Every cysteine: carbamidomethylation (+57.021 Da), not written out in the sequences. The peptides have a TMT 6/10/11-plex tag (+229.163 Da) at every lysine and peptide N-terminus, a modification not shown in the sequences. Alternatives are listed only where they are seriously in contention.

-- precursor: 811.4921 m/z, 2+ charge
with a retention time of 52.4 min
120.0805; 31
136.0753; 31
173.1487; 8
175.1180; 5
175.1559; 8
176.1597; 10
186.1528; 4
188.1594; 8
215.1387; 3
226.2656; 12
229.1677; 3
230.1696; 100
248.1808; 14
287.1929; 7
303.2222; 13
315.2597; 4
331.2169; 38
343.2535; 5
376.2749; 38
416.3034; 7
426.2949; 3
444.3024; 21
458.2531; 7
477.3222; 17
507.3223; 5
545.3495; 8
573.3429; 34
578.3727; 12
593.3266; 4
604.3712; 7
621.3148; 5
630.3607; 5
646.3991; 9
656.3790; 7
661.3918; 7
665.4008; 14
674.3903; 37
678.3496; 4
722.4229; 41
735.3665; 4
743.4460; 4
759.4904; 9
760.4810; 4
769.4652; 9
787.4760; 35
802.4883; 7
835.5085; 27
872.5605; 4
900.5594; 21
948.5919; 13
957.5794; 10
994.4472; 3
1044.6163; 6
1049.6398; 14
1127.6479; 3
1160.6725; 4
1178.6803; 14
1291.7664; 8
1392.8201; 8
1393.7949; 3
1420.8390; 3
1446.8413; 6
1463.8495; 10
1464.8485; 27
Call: TIETLLGSTTK, 0.99
PTMs: only the fixed ones | Chemical formula: C66[13C]8H130N14[15N]2O23 | Error: -0.5 ppm | Matched intensity: 68% | Bond coverage: 10 of 10 | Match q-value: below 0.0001 | Neutral mass: 1620.970 Da | Stretches of unproven order: none
Ion assignments: 230.17 = intact tag, 722.42 = y5, 331.22 = b1, 376.27 = y1, 674.39 = b4, 787.48 = b5, 573.34 = b3, 835.51 = y6, 900.56 = b6, 444.30 = b2, 477.32 = y2, 1049.64 = y8, 1178.68 = y9, 665.40 = y4, 303.22 = a1, 948.59 = y7, 578.37 = y3, 957.58 = b7, 769.47 = b5-H2O, 646.40 = a4, 545.35 = a3, 1291.77 = y10, 416.30 = a2, 802.49 = prec-H2O++, 656.38 = b4-H2O, 1044.62 = b8, 872.56 = a6, 1160.67 = y9-H2O, 1127.65 = b9-H2O, 215.14 = int TL, 426.29 = b2-H2O

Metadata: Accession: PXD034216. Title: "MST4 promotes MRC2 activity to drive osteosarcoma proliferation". In terms of species, the sample is from Homo sapiens. Sample conditions: strain: SaOS-2; material: osteosarcoma cells; tmt mix: MST4 overexpression and empty vector control, three replicates each. The peptides result from digestion with trypsin. Data were collected with HCD fragmentation on Orbitrap Fusion.